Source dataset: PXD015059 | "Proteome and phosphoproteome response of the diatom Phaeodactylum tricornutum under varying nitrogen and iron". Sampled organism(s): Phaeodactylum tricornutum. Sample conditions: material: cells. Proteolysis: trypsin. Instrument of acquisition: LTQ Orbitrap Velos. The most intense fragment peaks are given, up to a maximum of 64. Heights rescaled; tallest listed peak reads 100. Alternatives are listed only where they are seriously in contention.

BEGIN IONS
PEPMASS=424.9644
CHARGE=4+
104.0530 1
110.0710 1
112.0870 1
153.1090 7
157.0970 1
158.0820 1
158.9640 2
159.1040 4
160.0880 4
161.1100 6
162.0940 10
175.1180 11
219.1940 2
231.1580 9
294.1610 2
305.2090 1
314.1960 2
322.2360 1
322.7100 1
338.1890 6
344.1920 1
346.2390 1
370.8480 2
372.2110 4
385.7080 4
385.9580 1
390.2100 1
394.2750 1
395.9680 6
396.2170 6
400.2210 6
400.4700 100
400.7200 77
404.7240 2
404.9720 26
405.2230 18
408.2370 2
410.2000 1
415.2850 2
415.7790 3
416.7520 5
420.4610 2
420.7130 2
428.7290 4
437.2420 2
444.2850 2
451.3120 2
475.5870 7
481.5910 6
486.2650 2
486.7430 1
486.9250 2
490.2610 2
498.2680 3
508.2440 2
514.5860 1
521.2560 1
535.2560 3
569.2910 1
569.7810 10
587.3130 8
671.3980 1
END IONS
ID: (itraq8)-RPS(ph)NDRPSLDR (confidence 99%)
Elemental formula: C59[13C]7H114N24[15N]O25P | Theoretical neutral mass: 1695.8361 Da | Error: -4.4 ppm | Share of listed intensity explained: 59% | Residues the ladder does not order: P2-S3, N4-D5, S8-D10
Annotation: 175.12 y1, 490.26 y4, 587.31 y5, 294.16 y5++, 372.21 y6++, 486.74 y8++, 231.16 b1++, 370.85 b6+++, 508.24 b10+++, 569.29 y5-H2O, 521.26 y9-H3PO4++, 569.78 y10-H3PO4++, 314.20 b3-H3PO4++, 428.73 b5-H3PO4++, 400.47 parent-H3PO4++++, 420.46 parent-H2O++++, 420.71 parent-NH3++++, 112.09 imm R-NH3, 305.21 whole tag, 400.72 parent-H3PO4++++ isotope